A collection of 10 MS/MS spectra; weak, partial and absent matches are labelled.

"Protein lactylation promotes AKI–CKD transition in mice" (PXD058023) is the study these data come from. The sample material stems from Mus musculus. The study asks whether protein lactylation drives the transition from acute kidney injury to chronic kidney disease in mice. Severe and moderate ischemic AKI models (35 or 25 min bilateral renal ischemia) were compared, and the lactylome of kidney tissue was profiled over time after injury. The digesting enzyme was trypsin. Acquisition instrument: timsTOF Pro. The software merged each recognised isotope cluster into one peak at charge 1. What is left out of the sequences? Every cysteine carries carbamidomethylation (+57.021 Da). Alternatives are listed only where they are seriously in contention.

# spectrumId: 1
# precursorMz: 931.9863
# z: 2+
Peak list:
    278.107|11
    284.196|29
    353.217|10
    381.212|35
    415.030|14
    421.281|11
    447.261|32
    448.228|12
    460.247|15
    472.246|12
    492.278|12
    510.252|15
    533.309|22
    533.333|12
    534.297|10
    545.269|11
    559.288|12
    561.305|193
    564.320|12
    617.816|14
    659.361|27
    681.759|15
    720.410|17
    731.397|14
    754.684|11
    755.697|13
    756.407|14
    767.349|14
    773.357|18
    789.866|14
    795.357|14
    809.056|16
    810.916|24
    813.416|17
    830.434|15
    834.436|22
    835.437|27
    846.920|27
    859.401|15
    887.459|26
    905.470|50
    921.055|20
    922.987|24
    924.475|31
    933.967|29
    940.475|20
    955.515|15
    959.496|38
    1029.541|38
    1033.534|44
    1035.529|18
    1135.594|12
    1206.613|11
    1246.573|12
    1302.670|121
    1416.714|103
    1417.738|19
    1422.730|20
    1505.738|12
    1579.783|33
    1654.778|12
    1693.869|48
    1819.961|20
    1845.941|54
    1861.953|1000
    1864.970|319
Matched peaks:
533.333  y4
834.436  y6 +DW
905.470  y7 +A
1033.534  y8 +Q
1302.670  y11 +PAT
1416.714  y12 +N
1579.783  y13 +Y
284.196  b3 +AVI
447.261  b4 +Y
561.305  b5 +N
830.434  b8 +PAT
1029.541  b10 +QA
887.459  y7-H2O
559.288  y9-NH3(2+)
813.416  b8-NH3
533.309  a5
922.987  prec-H2O(2+)
Peptide candidates:
1. AVIYNPATQADWTAK(hib)K	85%

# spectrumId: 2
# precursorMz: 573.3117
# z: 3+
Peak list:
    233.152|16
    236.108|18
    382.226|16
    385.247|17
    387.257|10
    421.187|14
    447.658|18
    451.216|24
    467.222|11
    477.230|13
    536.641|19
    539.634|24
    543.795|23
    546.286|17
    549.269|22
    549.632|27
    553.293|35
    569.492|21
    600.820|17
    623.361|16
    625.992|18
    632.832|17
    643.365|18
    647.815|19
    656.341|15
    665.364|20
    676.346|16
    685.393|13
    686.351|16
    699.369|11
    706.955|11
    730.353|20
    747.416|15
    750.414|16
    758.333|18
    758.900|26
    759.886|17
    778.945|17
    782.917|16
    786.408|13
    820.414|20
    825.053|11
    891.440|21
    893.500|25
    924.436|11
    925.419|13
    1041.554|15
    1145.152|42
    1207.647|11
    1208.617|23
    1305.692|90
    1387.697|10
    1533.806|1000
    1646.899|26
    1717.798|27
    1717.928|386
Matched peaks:
820.414  y7
891.440  y8 +A
553.293  y9(2+) +K(hib)
1305.692  y11 +VT
1533.806  y13 +DL
1646.899  y14 +I
549.632  y14(3+)
786.408  b14(2+)
758.900  y13-NH3(2+)
1717.928  prec
Peptide candidates:
1. AIDLVTK(hib)ATEEDKAK	50%
2. AIDLVTKATEEDKAK(hib)	30%
3. AIDLVTKATEEDK(hib)AK	5%

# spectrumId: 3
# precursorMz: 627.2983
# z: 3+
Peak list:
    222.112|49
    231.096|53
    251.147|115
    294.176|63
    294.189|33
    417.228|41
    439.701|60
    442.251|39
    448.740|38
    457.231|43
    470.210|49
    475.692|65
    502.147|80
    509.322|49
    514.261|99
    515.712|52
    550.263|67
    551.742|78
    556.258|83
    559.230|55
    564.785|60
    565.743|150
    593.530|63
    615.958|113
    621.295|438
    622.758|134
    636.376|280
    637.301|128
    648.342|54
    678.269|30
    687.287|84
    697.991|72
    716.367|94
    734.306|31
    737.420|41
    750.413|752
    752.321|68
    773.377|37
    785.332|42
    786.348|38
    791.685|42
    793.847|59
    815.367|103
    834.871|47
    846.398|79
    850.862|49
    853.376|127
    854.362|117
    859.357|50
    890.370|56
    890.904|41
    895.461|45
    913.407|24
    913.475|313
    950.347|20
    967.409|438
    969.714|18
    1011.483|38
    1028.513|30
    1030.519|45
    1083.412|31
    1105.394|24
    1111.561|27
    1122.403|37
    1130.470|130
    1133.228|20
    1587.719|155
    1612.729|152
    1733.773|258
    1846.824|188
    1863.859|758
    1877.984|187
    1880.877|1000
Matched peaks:
294.176  y2 +FK
636.376  y4 +QK(hib)
750.413  y5 +N
913.475  y6 +Y
514.261  y7(2+) +N
564.785  y8(2+) +T
815.367  y13(2+)
251.147  b2 +IH
550.263  b5 +PSD
637.301  b6 +S
752.321  b7 +D
853.376  b8 +T
967.409  b9 +N
1130.470  b10 +Y
565.743  b10(2+)
622.758  b11(2+) +N
793.847  b13(2+) +QK(hib)
1733.773  b14 +F
1111.561  y8-NH3
1612.729  y13-NH3
417.228  b4-H2O
734.306  b7-H2O
475.692  b9-NH3(2+)
678.269  b12-NH3(2+)
785.332  b13-NH3(2+)
621.295  prec-H2O(3+)
Peptide candidates:
1. IHPSDSDTNYNQK(hib)FK	85%

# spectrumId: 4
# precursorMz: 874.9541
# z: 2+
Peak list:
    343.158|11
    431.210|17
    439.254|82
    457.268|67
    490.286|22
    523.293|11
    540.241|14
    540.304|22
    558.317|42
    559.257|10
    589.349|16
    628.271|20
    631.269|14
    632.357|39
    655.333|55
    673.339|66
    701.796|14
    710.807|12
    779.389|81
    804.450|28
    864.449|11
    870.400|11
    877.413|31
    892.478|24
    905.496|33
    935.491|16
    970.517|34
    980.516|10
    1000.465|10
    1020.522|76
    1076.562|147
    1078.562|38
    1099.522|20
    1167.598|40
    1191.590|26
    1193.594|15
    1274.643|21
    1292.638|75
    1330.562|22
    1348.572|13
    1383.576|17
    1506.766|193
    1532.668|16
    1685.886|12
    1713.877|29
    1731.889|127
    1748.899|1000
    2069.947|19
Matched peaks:
632.357  y6
779.389  y7 +M(ox)
892.478  y8 +I
1076.562  y10 +PS
1191.590  y11 +D
1292.638  y12 +T
1506.766  y13 +K(hib)
457.268  b3 +EIK(hib)
558.317  b4 +T
673.339  b5 +D
970.517  b8 +PSI
439.254  b3-H2O
540.304  b4-H2O
655.333  b5-H2O
1167.598  b11-CH4SO
1748.899  prec
559.257  int(PSIM(ox)GG)
Peptide candidates:
1. EIK(hib)TDPSIM(ox)GGMIVR	90%

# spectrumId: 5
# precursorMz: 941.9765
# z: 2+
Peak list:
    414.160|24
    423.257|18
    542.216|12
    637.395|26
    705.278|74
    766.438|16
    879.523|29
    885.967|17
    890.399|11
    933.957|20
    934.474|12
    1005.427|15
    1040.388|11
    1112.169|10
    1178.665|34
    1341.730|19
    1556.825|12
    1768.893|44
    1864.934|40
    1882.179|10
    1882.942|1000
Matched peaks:
423.257  y3 +YIK
637.395  y4 +K(hib)
766.438  y5 +E
879.523  y6 +I
1178.665  y9 +GEL
1341.730  y10 +Y
1556.825  y12 +SQ
1768.893  y14 +PD
414.160  b4
542.216  b5 +Q
705.278  b6 +Y
1882.942  prec
Peptide candidates:
1. NPDSQYGELIEK(hib)YIK	90%

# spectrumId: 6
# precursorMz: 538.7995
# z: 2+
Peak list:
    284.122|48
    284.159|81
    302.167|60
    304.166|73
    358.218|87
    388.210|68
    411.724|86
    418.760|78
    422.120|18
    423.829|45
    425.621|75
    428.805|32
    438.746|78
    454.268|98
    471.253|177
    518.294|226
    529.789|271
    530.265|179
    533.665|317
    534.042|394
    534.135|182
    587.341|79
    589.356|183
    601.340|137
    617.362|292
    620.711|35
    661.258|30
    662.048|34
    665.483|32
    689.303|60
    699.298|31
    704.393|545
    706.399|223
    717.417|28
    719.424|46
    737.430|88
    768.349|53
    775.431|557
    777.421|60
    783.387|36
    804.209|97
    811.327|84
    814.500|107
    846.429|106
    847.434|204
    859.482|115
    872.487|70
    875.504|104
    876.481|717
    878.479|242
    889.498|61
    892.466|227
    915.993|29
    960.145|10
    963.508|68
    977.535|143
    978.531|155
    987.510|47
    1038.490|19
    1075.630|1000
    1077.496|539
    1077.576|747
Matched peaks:
304.166  y2 +ER
518.294  y3 +K(hib)
617.362  y4 +V
704.393  y5 +S
775.431  y6 +A
876.481  y7 +T
438.746  y7(2+)
977.535  y8 +T
302.167  b3 +VTT
284.159  b3-H2O
529.789  prec-H2O(2+)
978.531  y8+i
Peptide candidates:
1. VTTASVK(hib)ER	90%

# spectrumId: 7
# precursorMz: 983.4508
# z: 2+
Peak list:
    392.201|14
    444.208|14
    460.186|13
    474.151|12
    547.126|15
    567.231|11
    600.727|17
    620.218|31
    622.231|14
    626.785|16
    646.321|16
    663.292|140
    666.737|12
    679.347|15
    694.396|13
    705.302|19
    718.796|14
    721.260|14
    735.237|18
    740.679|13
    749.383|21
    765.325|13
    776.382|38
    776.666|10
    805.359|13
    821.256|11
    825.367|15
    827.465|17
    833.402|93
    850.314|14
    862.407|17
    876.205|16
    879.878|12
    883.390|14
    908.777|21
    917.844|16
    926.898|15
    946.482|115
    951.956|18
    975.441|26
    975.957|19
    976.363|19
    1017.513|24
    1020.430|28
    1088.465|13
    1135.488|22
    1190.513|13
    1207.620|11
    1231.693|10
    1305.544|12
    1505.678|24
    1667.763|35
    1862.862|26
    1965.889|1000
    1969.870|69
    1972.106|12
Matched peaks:
663.292  y6
776.382  y7 +L
833.402  y8 +G
946.482  y9 +L
1017.513  y10 +A
460.186  b4
620.218  b5 +C
735.237  b6 +D
1020.430  b8 +K(hib)A
1190.513  b10 +LG
1505.678  b13 +LDS
444.208  y4-NH3
825.367  y14-NH3(2+)
1965.889  prec
Peptide candidates:
1. AVECCDK(hib)ALGLDSANEK	90%

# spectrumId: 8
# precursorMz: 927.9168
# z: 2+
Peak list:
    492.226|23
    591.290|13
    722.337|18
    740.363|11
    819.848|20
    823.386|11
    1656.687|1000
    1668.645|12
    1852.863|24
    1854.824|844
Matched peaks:
492.226  y5
591.290  y6 +V
722.337  y7 +M
823.386  y8 +T
1656.687  y14
819.848  y14-H2O(2+)
1854.824  prec
Peptide candidates:
1. VVPDSCCK(hib)TMVAGCGK	40%

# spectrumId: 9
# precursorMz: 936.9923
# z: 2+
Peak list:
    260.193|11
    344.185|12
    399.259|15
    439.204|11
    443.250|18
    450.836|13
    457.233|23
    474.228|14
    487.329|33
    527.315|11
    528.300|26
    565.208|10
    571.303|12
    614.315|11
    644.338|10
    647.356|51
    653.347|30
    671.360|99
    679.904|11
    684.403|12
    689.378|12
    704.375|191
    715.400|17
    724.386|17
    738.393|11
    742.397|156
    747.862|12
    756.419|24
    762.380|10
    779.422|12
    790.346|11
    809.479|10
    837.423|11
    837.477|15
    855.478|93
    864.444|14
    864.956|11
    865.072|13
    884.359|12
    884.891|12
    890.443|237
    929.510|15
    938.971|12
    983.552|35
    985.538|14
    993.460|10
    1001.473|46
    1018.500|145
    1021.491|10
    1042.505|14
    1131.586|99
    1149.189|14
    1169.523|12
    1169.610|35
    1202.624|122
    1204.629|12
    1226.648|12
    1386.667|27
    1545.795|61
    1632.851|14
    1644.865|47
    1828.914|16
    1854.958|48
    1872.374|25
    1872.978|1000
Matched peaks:
260.193  y2 +LK
487.329  y4 +QV
647.356  y5 +C
704.375  y6 +G
890.443  y8 +DA
1018.500  y9 +Q
1131.586  y10 +I
1202.624  y11 +A
1545.795  y13 +EK(hib)
1644.865  y14 +V
457.233  b4
671.360  b5 +K(hib)
742.397  b6 +A
855.478  b7 +I
983.552  b8 +Q
1169.610  b10 +DA
1226.648  b11 +G
1386.667  b12 +C
1001.473  y9-NH3
653.347  b5-H2O
724.386  b6-H2O
837.477  b7-H2O
1872.978  prec
344.185  int(EK(hib))
399.259  int(K(hib)AI)
443.250  int(VEK(hib))
Peptide candidates:
1. EVVEK(hib)AIQDAGCQVLK	90%

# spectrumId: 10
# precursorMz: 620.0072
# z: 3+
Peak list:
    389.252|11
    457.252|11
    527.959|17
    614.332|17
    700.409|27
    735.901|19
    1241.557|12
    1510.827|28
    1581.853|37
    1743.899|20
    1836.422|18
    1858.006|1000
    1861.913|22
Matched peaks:
389.252  y3 +LTR
1510.827  y11
1581.853  y12 +A
527.959  y12(3+)
614.332  prec-NH3(3+)
1858.006  prec
Peptide candidates:
1. LYAHK(hib)LEFMHILTR	35%